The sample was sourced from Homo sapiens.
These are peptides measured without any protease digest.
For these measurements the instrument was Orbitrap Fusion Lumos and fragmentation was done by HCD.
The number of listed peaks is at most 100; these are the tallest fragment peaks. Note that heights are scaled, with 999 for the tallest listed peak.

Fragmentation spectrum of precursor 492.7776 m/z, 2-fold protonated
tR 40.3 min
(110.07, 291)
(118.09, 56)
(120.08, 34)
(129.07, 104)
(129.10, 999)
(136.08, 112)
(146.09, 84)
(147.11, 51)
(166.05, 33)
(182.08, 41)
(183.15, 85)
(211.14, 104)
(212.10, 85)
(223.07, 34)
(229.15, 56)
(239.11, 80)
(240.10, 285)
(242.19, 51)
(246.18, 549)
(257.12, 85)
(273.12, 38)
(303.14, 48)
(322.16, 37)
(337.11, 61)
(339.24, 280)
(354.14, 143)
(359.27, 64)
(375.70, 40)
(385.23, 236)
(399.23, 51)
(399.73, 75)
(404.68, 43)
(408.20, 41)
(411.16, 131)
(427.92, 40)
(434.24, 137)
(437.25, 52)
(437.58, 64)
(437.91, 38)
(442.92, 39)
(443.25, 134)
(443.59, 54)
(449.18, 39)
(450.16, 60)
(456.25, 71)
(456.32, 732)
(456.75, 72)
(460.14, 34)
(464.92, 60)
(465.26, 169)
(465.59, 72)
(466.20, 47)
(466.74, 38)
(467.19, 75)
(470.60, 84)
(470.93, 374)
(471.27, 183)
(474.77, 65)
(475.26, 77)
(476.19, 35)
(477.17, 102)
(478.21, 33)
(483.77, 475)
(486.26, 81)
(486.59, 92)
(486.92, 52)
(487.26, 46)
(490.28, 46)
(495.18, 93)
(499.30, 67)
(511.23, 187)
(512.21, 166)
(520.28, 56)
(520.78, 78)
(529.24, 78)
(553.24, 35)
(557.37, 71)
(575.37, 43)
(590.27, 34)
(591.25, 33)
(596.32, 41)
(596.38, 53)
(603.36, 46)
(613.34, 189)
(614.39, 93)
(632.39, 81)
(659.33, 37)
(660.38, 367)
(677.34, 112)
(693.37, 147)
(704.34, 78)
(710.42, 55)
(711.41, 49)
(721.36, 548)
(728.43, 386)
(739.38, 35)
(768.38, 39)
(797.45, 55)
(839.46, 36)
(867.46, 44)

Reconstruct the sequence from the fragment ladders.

The precursor ion (m/z 492.7776, charge 2+) has a neutral mass of 983.541 Da.

Beginning at water plus a proton (19.018), read the y ions from the C-terminus:
y1 118.09: +99.07 = V
y2 246.18: +128.09 = K
y3 359.27: +113.09 = L/I
y4 456.32: +97.05 = P
y5 557.37: +101.05 = T
y7 728.43: +171.06 = a gap (could be G + N, in either order)
MH+ minus the last y ion: 256.12 = maybe Q + Q

The b series is read from the N-terminus and starts from a proton (1.007):
b2 257.12: +256.11 = maybe Q + Q
b? 529.24: +272.12 = unidentified residues
b? 739.38: +210.14 = a gap (could be L/I + P, in either order)
b? 867.46: +128.08 = K
Last b ion to MH+ minus water: 99.08 = V

The steps fix [256.11 Da][171.06 Da]TPLKV, where a mass stands for residues that they leave open. I and L are not distinguished.

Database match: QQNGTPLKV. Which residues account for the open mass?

256.11 Da is QQ, whose residues add up to 256.117.
171.06 Da is NG, whose residues add up to 171.064.
The peptide's calculated mass is 983.540 Da.

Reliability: 99%
What each peak is: 118.09 [y1]; 229.15 [y2-NH3]; 239.11 [b2-H2O]; 240.10 [b2-NH3]; 246.18 [y2]; 257.12 [b2]; 273.12 [int NGT]; 339.24 [int PLK]; 354.14 [b3-NH3]; 359.27 [y3]; 411.16 [b4-NH3]; 434.24 [b8++]; 456.32 [y4]; 483.77 [precursor-H2O++]; 511.23 [b5-H2O]; 512.21 [b5-NH3]; 529.24 [b5]; 557.37 [y5]; 596.38 [y6-H2O]; 710.42 [y7-H2O]; 711.41 [y7-NH3]; 721.36 [b7-H2O]; 728.43 [y7]; 739.38 [b7]; 839.46 [y8-NH3]; 867.46 [b8]
Probable second peptide in the scan: YRLGLGHNQIRM(ox), charge 3, m/z 491.93; its peaks: 166.05 [y1]; 322.16 [y2]; 490.28 [b4]; 603.36 [b5]; 660.38 [b6]; 677.34 [y5]